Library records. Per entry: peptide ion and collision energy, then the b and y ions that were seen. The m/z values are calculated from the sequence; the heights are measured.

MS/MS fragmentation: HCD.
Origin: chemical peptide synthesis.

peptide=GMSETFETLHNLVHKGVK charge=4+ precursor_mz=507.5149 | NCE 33
<pre>
147.113, 21 "y1"
189.069, 39 "b2"
246.181, 5 "y2"
276.101, 9 "b3"
284.682, 5 "y5++"
303.203, 38 "y3"
344.542, 2 "y9+++"
382.237, 2 "y10+++"
415.919, 2 "y11+++"
431.298, 31 "y4"
447.780, 5 "y8++"
458.933, 1 "y12+++"
507.956, 7 "y13+++"
516.309, 58 "y9++"
541.639, 5 "y14+++"
568.357, 44 "y5"
572.851, 19 "y10++"
623.375, 56 "y11++"
667.425, 26 "y6"
687.896, 73 "y12++"
761.430, 70 "y13++"
780.509, 12 "y7"
811.954, 100 "y14++"
894.552, 38 "y8"
1031.611, 24 "y9"
1144.695, 2 "y10"
1245.743, 2 "y11"
</pre>

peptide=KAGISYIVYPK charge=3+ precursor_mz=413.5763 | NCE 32
<pre>
147.113, 15 "y1"
200.139, 2 "b2"
204.118, 1 "y3++"
229.142, 1 "b5++"
244.166, 100 "y2"
253.652, 1 "y4++"
257.161, 2 "b3"
310.194, 1 "y5++"
370.245, 7 "b4"
407.229, 27 "y3"
457.277, 12 "b5"
506.297, 23 "y4"
546.808, 1 "b10++"
619.381, 10 "y5"
620.340, 23 "b6"
733.424, 4 "b7"
782.445, 1 "y6"
</pre>

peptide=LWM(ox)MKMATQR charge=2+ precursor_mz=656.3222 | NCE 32
<pre>
175.119, 57 "y1"
300.171, 55 "b2"
367.703, 10 "y6++"
404.225, 16 "y3"
433.223, 10 "y7++"
447.206, 31 "b3"
475.262, 56 "y4"
506.740, 75 "y8++"
599.780, 52 "y9++"
606.303, 100 "y5"
734.398, 67 "y6"
865.438, 88 "y7"
1012.474, 43 "y8"
</pre>

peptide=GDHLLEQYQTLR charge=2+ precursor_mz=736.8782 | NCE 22
<pre>
175.119, 25 "y1"
310.115, 53 "b3"
389.251, 19 "y3"
423.199, 72 "b4"
517.309, 17 "y4"
536.283, 62 "b5"
650.854, 96 "y10++"
665.325, 30 "b6"
680.373, 42 "y5"
793.384, 17 "b7"
808.431, 39 "y6"
937.474, 73 "y7"
1050.558, 100 "y8"
1163.642, 31 "y9"
</pre>

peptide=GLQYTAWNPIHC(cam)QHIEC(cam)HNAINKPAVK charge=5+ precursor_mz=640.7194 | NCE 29
<pre>
147.113, 19 "y1"
159.113, 2 "y3++"
171.113, 54 "b2"
246.181, 6 "y2"
299.171, 43 "b3"
317.218, 2 "y3"
414.271, 28 "y4"
462.235, 6 "b4"
477.790, 4 "y9++"
542.366, 3 "y5"
546.320, 5 "y10++"
563.282, 8 "b5"
626.335, 9 "y11++"
640.317, 6 "y16+++"
641.322, 94 "b11++"
656.409, 23 "y6"
686.004, 43 "y17+++"
690.856, 9 "y12++"
723.698, 9 "y18+++"
747.398, 17 "y13++"
756.049, 100 "y19+++"
769.493, 14 "y7"
794.064, 54 "y20+++"
815.928, 6 "y14++"
840.530, 11 "y8"
856.090, 33 "y21+++"
879.769, 34 "y22+++"
913.452, 19 "y23+++"
954.573, 7 "y9"
959.972, 10 "y16++"
1028.502, 13 "y17++"
1133.570, 8 "y19++"
</pre>

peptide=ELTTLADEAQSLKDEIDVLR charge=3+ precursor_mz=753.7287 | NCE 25
<pre>
175.119, 1 "y1"
243.134, 17 "b2"
288.203, 1 "y2"
344.182, 6 "b3"
387.271, 4 "y3"
445.229, 3 "b4"
494.277, 2 "y8++"
502.298, 2 "y4"
550.819, 1 "y9++"
558.313, 4 "b5"
594.335, 3 "y10++"
615.382, 2 "y5"
629.350, 1 "b6"
658.364, 3 "y11++"
693.883, 6 "y12++"
744.425, 1 "y6"
758.404, 9 "y13++"
815.918, 36 "y14++"
851.436, 100 "y15++"
859.452, 3 "y7"
907.978, 37 "y16++"
958.502, 28 "y17++"
987.547, 2 "y8"
1009.026, 39 "y18++"
1100.631, 1 "y9"
1187.663, 1 "y10"
</pre>

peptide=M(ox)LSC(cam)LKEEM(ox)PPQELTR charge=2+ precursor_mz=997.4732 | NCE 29
<pre>
175.119, 10 "y1"
261.127, 21 "b2"
687.340, 18 "y11++"
823.897, 11 "y13++"
840.457, 100 "y7"
867.413, 25 "y14++"
987.493, 13 "y8"
1007.454, 15 "b8"
1116.535, 24 "y9"
1154.489, 20 "b9"
1245.578, 35 "y10"
1373.673, 16 "y11"
1486.757, 16 "y12"
</pre>